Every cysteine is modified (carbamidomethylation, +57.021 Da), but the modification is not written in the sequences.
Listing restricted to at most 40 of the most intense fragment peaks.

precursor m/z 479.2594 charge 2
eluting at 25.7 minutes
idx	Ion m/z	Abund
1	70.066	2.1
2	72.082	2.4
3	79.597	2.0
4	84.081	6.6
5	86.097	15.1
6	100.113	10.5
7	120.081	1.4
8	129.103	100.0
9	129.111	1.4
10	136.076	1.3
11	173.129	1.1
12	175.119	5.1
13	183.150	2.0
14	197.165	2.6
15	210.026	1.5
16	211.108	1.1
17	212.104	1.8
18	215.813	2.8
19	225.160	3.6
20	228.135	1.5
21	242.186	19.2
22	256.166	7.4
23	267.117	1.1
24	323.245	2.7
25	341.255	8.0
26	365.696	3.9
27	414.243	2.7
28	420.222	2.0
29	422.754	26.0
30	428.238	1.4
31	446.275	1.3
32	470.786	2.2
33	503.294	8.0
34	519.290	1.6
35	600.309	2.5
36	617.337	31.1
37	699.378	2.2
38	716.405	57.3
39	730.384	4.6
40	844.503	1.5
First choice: LNPNVASSR
Confidence: 90%
Chemical formula: C39H68N14O14; Mass error: +0.3 ppm; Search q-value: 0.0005; From protein: 50S ribosomal protein L24, chloroplastic (Esi_0091_0005, D7G8N0); Measured neutral mass: 956.504 Da
Fragment ions:
mz,ion
70.066,Imm-P
72.082,Imm-V
86.097,Imm-L/I
175.119,y1
211.108,b2-NH3
228.135,b2
365.696,y7(2+)
420.222,y4
519.290,y5
730.384,y7

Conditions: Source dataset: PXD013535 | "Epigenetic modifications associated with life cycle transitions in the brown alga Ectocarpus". Material from Ectocarpus siliculosus was analysed. Conditions of this sample: strain: Ec32; material: histones from isolated nuclei; extract: acid-extracted histones, SDS-PAGE gel band, protease digest. Proteins were cut into peptides with trypsin. Spectra were recorded on Q Exactive HF-X using HCD fragmentation.